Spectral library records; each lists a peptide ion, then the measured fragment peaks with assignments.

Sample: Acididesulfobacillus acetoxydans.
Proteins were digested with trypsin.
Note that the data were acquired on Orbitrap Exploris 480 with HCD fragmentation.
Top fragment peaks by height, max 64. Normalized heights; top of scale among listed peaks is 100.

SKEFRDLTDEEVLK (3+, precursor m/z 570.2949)
1. 101.072 <12%>
2. 102.056 <8%> (E immonium)
3. 110.072 <9%>
4. 129.091 <6%>
5. 129.103 <100%> (y1-H2O)
6. 130.087 <12%> (y1-NH3)
7. 141.104 <9%>
8. 147.113 <28%> (y1)
9. 169.098 <9%>
10. 175.121 <8%>
11. 203.123 <14%>
12. 216.135 <11%> (b2)
13. 231.118 <8%>
14. 239.115 <16%>
15. 252.134 <7%>
16. 260.198 <12%> (y2)
17. 270.147 <6%>
18. 338.185 <10%>
19. 424.195 <18%>
20. 431.241 <16%>
21. 462.761 <6%>
22. 471.767 <7%>
23. 477.232 <8%>
24. 480.259 <7%> (b8-H2O²⁺)
25. 513.806 <8%>
26. 535.614 <8%>
27. 541.290 <9%> (y13³⁺)
28. 552.283 <10%>
29. 556.346 <7%>
30. 559.300 <29%>
31. 561.297 <12%>
32. 564.647 <8%>
33. 567.291 <17%>
34. 665.367 <12%>
35. 666.371 <16%>
36. 672.384 <11%>
37. 673.385 <11%>
38. 675.822 <16%> (b11²⁺)
39. 676.314 <15%>
40. 682.863 <19%> (y11²⁺)
41. 714.378 <33%> (y6-H2O)
42. 714.907 <29%>
43. 732.392 <6%> (y6)
44. 738.375 <8%> (y12-H2O²⁺)
45. 747.382 <57%> (y12²⁺)
46. 749.402 <10%>
47. 766.414 <10%>
48. 767.421 <12%>
49. 768.413 <8%>
50. 773.432 <16%>
51. 774.430 <18%>
52. 796.392 <13%>
53. 797.384 <7%>
54. 833.435 <7%> (y7)
55. 843.403 <23%>
56. 845.472 <10%>
57. 909.472 <14%>
58. 924.509 <6%>
59. 942.520 <18%>
60. 996.623 <7%>
61. 1006.454 <6%>
62. 1028.496 <16%>
63. 1135.495 <8%>
64. 1234.590 <6%>
Match confidence: very likely, 90%

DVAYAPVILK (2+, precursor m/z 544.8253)
1. 101.072 <4%>
2. 102.056 <3%>
3. 104.054 <3%>
4. 110.072 <5%>
5. 120.081 <27%>
6. 127.087 <5%>
7. 129.103 <19%> (y1-H2O)
8. 130.088 <3%> (y1-NH3)
9. 136.076 <27%> (Y immonium)
10. 143.119 <3%>
11. 147.114 <7%> (y1)
12. 169.099 <8%> (internal AP)
13. 169.135 <3%> (internal PV-CO)
14. 175.119 <4%>
15. 185.165 <4%>
16. 187.109 <100%> (a2)
17. 187.144 <5%>
18. 193.099 <8%>
19. 197.130 <8%> (internal PV)
20. 199.183 <3%> (internal IL-CO)
21. 207.114 <11%> (internal AY-CO)
22. 215.104 <47%> (b2)
23. 219.152 <10%>
24. 227.178 <3%> (internal IL)
25. 235.109 <10%> (internal AY)
26. 242.151 <3%>
27. 260.199 <9%> (y2)
28. 268.168 <5%> (internal APV)
29. 286.141 <14%> (b3)
30. 303.212 <3%>
31. 306.146 <4%> (internal AYA)
32. 310.213 <11%> (internal PVI)
33. 373.284 <9%> (y3)
34. 381.252 <5%> (internal APVI)
35. 395.305 <3%>
36. 423.301 <5%> (internal PVIL)
37. 431.233 <5%> (internal YAPV)
38. 487.253 <4%>
39. 493.760 <8%>
40. 502.269 <6%>
41. 516.326 <3%>
42. 558.321 <3%>
43. 561.312 <4%>
44. 569.405 <32%> (y5)
45. 595.824 <3%>
46. 615.355 <6%>
47. 625.311 <3%>
48. 632.345 <4%>
49. 640.444 <29%> (y6)
50. 646.355 <3%>
51. 657.402 <3%>
52. 668.333 <3%>
53. 693.395 <7%>
54. 696.352 <4%>
55. 697.366 <3%>
56. 716.406 <5%>
57. 716.898 <3%>
58. 746.422 <3%>
59. 751.920 <8%>
60. 752.900 <3%>
61. 803.509 <28%> (y7)
62. 818.422 <6%>
63. 874.542 <49%> (y8)
64. 986.529 <3%>
Match confidence: near certain, 99%

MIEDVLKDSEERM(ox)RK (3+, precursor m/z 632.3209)
1. 104.054 <27%> (M immonium)
2. 129.103 <32%> (y1-H2O)
3. 143.119 <7%>
4. 147.114 <8%> (y1)
5. 172.116 <17%>
6. 175.120 <7%>
7. 217.138 <99%> (a2)
8. 245.133 <26%> (b2)
9. 368.202 <7%> (y5²⁺)
10. 476.240 <11%> (y7²⁺)
11. 486.781 <11%>
12. 545.276 <8%>
13. 550.946 <7%> (y13³⁺)
14. 551.615 <8%>
15. 567.306 <9%>
16. 588.639 <12%> (y14³⁺)
17. 589.956 <8%>
18. 590.282 <10%>
19. 610.985 <20%> (p-CH4SO³⁺)
20. 622.342 <8%> (y10-CH4SO²⁺)
21. 623.326 <7%>
22. 623.825 <9%>
23. 626.979 <6%>
24. 641.330 <6%>
25. 654.343 <19%> (y10²⁺)
26. 671.880 <8%> (y11-CH4SO²⁺)
27. 697.352 <8%>
28. 703.352 <16%>
29. 703.880 <20%> (y11²⁺)
30. 704.359 <20%>
31. 705.354 <10%>
32. 706.358 <10%>
33. 729.395 <8%> (y12-CH4SO²⁺)
34. 729.876 <20%>
35. 732.369 <7%>
36. 740.869 <9%>
37. 741.368 <16%>
38. 752.871 <7%> (y12-NH3²⁺)
39. 761.390 <31%> (y12²⁺)
40. 761.881 <35%>
41. 784.906 <7%>
42. 785.406 <9%>
43. 790.397 <6%>
44. 790.910 <8%>
45. 791.404 <15%>
46. 793.914 <47%> (y13-CH4SO²⁺)
47. 816.913 <12%> (y13-H2O²⁺)
48. 825.914 <100%> (y13²⁺)
49. 828.444 <9%>
50. 829.442 <13%> (b7)
51. 830.456 <8%>
52. 831.441 <6%>
53. 850.453 <9%> (y14-CH4SO²⁺)
54. 853.446 <5%>
55. 861.445 <8%>
56. 861.946 <17%>
57. 862.441 <27%>
58. 882.451 <18%> (y14²⁺)
59. 882.955 <23%> (y14²⁺ M+1)
60. 944.490 <8%> (b8)
61. 951.482 <7%> (y7)
62. 1021.500 <7%>
63. 1022.529 <6%>
64. 1153.561 <6%>
Match confidence: near certain, 99%

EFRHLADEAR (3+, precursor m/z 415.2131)
1. 102.056 <13%> (a1)
2. 110.072 <13%> (H immonium)
3. 112.088 <3%> (R-NH3 immonium)
4. 115.088 <4%>
5. 120.082 <5%> (F immonium)
6. 143.119 <3%>
7. 157.135 <6%> (internal LA-CO)
8. 158.094 <4%> (y1-NH3)
9. 175.120 <16%> (y1)
10. 185.131 <3%> (internal LA)
11. 187.073 <3%> (internal AD)
12. 229.131 <6%> (y2-NH3)
13. 231.114 <4%>
14. 245.079 <4%> (internal DE)
15. 246.158 <36%> (y2)
16. 246.189 <2%>
17. 249.125 <5%> (a2)
18. 262.642 <43%>
19. 271.648 <8%>
20. 276.639 <17%> (b4-H2O²⁺)
21. 285.645 <12%> (b4²⁺)
22. 316.116 <4%> (internal ADE)
23. 319.185 <11%>
24. 319.682 <3%>
25. 328.189 <19%>
26. 333.181 <8%> (b5-H2O²⁺)
27. 337.680 <2%> (y6²⁺)
28. 340.163 <3%>
29. 342.186 <11%> (b5²⁺)
30. 357.190 <6%> (y3-H2O)
31. 368.701 <4%> (b6-H2O²⁺)
32. 372.200 <7%> (y9³⁺)
33. 375.201 <35%> (y3)
34. 377.706 <5%> (b6²⁺)
35. 390.216 <4%>
36. 403.208 <3%>
37. 403.539 <4%>
38. 406.213 <3%> (y7²⁺)
39. 409.210 <37%> (p-H2O³⁺)
40. 417.221 <2%>
41. 426.214 <10%> (b7-H2O²⁺)
42. 433.221 <20%> (b3)
43. 435.220 <6%> (b7²⁺)
44. 441.239 <4%> (internal FRH)
45. 473.203 <4%> (y4-NH3)
46. 475.750 <2%> (y8-NH3²⁺)
47. 484.262 <13%> (y8²⁺)
48. 490.228 <71%> (y4)
49. 510.245 <2%>
50. 524.272 <6%>
51. 535.247 <4%>
52. 542.286 <7%> (a4)
53. 543.267 <3%>
54. 545.315 <2%>
55. 552.271 <51%> (b4-H2O)
56. 557.794 <14%> (y9²⁺)
57. 561.266 <100%> (y5)
58. 570.281 <65%> (b4)
59. 572.270 <2%>
60. 648.327 <3%>
61. 658.390 <4%>
62. 674.351 <17%> (y6)
63. 683.361 <3%> (b5)
64. 811.409 <2%> (y7)
Match confidence: near certain, 99%